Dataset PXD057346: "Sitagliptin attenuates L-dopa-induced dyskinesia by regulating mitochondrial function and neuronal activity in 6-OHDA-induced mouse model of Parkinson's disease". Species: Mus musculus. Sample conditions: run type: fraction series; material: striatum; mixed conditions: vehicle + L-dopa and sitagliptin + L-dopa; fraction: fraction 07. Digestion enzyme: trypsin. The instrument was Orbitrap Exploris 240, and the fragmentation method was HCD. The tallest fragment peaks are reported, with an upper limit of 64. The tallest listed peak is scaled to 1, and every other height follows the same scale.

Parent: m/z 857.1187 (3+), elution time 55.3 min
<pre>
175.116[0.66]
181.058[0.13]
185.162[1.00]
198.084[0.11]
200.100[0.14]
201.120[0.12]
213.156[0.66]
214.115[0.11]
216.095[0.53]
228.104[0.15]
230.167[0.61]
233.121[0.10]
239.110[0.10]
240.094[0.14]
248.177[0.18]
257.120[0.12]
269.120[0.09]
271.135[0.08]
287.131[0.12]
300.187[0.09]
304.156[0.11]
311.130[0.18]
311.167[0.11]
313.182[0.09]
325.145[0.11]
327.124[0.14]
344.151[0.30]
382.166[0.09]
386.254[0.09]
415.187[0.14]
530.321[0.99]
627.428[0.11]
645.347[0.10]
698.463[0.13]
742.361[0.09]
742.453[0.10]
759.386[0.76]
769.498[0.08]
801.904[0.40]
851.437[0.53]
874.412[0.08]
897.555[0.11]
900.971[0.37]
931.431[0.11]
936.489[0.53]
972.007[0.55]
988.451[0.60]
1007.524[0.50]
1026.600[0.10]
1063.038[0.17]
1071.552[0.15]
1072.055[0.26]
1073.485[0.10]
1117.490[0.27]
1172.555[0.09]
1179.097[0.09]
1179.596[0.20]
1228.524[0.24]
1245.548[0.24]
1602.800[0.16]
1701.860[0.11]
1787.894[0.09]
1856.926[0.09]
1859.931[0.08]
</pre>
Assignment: VLSQQAAAVVK[+229.1629]QEGGDNDLIER - 99%
Calculated monoisotopic mass: 2568.3710 Da; Intensity explained: 83%; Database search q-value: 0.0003; Source protein: Adenylosuccinate lyase (Adsl, P54822); Species: Mus musculus; Measured neutral mass: 2568.334 Da; Stretches of unproven order: V1-L2
Identified fragments:
mz,ion
185.162,a2
530.321,y4
759.386,y6
175.116,y1
213.156,b2
230.167,cleaved tag
988.451,y9
972.007,y16^2
851.437,y13^2
216.095,SQ internal
936.489,y15^2
1007.524,y17^2
801.904,y12^2
900.971,y14^2
344.151,SQQ internal
1117.490,y10
1072.055,y18^2 isotope
1245.548,y11
1228.524,y11-17
1179.596,y20^2 isotope
1063.038,y18-17^2
1602.800,y12
1071.552,y18^2
415.187,SQQA internal
200.100,QA internal
257.120,QQ internal
287.131,y2-17
201.120,LS internal
214.115,AAA internal
627.428,AVVK[+229.1629] internal
304.156,y2
1701.860,y13
198.084,SQ-18 internal
931.431,y8
645.347,y5
300.187,b3
742.361,y6-17
1179.097,y20^2
313.182,AAAV internal
271.135,QAA internal
874.412,y7